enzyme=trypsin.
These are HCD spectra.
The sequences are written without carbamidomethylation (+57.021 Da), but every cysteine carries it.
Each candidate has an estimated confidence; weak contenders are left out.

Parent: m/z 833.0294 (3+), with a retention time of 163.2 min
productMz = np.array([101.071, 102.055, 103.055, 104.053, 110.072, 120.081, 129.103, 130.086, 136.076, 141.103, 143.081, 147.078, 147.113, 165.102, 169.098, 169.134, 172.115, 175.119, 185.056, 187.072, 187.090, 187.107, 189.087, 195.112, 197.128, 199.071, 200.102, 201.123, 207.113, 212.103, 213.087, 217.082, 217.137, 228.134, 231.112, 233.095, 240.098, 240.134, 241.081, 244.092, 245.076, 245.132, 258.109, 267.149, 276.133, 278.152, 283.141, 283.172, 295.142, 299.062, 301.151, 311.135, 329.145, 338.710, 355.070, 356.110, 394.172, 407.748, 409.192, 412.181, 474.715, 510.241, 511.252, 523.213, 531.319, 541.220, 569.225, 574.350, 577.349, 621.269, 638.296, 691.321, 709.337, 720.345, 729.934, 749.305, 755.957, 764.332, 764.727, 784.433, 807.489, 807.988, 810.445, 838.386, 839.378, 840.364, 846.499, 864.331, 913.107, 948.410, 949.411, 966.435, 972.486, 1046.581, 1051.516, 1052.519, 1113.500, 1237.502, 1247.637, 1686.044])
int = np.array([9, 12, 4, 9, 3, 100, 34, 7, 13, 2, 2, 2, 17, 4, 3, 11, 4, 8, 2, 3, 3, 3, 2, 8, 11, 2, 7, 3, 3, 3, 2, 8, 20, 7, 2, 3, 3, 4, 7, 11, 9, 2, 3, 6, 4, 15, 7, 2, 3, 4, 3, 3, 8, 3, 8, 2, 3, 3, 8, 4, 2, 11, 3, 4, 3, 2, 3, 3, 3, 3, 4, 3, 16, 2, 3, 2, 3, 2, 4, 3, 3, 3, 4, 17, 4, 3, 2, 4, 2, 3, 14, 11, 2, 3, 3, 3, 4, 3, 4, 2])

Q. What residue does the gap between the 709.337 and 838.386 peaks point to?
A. A gap of 129.049 fits glutamate (E), residue mass 129.043.

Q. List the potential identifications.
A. MIKEGSMSEDEFFQEAQTMMK (secure)

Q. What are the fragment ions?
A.
- y1, 147.113
- y2, 278.152
- y3, 409.192
- y4, 510.241
- y5, 638.296
- y6, 709.337
- y7, 838.386
- y8, 966.435
- y9, 1113.500
- b2, 245.132
- b11, 1237.502
- y1-H2O, 129.103
- y1-NH3, 130.086
- y5-NH3, 621.269
- y5-NH3(2+), 311.135
- y6-H2O, 691.321
- y8-NH3, 949.411
- y8-H2O(2+), 474.715
- a2, 217.137
- int EG, 187.072
- int SE-CO, 189.087
- int SE-H2O, 199.071
- int AQ, 200.102
- int SE, 217.082
- int TM, 233.095
- int QE-H2O, 240.098
- int ED, 245.076
- int QE, 258.109
- int FF-CO, 267.149
- int FQ, 276.133
- int AQT-H2O, 283.141
- int FF, 295.142
- int AQT, 301.151
- int QEA, 329.145
- imm. Q, 101.071
- imm. E, 102.055
- imm. M, 104.053
- imm. F, 120.081